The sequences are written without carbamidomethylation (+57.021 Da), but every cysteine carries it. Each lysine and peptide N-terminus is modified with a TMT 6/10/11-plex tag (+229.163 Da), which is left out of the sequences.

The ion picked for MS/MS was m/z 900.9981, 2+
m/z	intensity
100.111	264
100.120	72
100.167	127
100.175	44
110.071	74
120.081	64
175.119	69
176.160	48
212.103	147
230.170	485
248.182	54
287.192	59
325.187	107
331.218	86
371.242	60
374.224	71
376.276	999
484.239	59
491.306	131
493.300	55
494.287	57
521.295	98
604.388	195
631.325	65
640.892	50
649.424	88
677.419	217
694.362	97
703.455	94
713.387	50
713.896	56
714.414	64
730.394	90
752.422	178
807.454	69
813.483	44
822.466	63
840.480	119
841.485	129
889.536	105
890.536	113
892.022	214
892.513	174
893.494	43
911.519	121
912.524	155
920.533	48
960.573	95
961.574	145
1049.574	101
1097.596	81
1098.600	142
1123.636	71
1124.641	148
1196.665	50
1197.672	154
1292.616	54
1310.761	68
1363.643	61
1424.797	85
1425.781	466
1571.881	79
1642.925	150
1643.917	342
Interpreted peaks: y1 at 175.119, y3 at 371.242, y6 at 752.422, b1 at 331.218, b2 at 494.287, b4 at 694.362, b5 at 807.454, b6 at 920.533, b7 at 1049.574, immonium H at 110.071, immonium F at 120.081, intact tag at 230.170
What it could be:
#1 TYAEILEPFHPVR - fairly confident, 90%
Modifications: only the fixed ones
Molecular formula: C82[13C]4H130N19[15N]O22
Mass error: +2.4 ppm
Share of listed intensity explained: 17%
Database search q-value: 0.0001
From protein: NADH dehydrogenase [ubiquinone] 1 subunit C2 (Ndufc2, A6I691)
Position in protein: 108-120
Precursor neutral mass: 1799.982 Da
Order not fixed by the main ion series: A3-E4, P8-H10, P11-V12

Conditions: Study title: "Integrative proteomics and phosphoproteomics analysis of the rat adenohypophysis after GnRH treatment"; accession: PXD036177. The sample material stems from Rattus norvegicus. Recorded for this sample: material: adenohypophysis; multiplexed conditions: negative control and GnRH (gonadorelin) treated. The proteins underwent trypsin digestion. Setup: Q Exactive HF, HCD.